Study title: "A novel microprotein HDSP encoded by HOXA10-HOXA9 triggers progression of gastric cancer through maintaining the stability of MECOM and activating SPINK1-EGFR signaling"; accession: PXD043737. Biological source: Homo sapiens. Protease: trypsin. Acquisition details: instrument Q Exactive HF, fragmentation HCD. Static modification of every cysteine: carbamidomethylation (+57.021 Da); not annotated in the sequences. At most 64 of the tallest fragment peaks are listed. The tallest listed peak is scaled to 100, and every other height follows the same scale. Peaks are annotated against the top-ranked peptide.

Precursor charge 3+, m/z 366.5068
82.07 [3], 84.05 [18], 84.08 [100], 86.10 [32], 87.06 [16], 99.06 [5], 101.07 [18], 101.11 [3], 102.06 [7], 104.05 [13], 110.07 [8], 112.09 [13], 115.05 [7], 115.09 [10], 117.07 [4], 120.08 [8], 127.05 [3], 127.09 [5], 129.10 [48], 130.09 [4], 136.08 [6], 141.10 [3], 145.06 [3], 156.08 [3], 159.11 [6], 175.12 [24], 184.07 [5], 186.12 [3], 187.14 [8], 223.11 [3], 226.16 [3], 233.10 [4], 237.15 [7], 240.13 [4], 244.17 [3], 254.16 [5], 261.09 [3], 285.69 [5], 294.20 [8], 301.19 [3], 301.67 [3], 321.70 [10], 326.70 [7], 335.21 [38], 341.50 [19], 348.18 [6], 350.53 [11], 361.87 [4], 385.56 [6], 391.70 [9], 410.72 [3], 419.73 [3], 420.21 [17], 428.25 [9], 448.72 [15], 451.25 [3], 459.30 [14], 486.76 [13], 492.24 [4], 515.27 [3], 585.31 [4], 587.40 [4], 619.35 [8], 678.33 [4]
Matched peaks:
87.06  a2
112.09  Imm-R-NH3
115.05  b2
136.08  Imm-Y
175.12  y1
184.07  b3-H2O
348.18  y6++
391.70  y7++
420.21  y8++
448.72  y9++
492.24  y10++
515.27  y5-NH3
678.33  y6-NH3
Best hit: GGSGGSYGRGSR [0.99]
Modified residues: none
Molecular formula: C42H68N18O17
Explained intensity: 20%
Organism: Homo sapiens
Measured neutral mass: 1096.499 Da
Stretches of unproven order: Y7-S11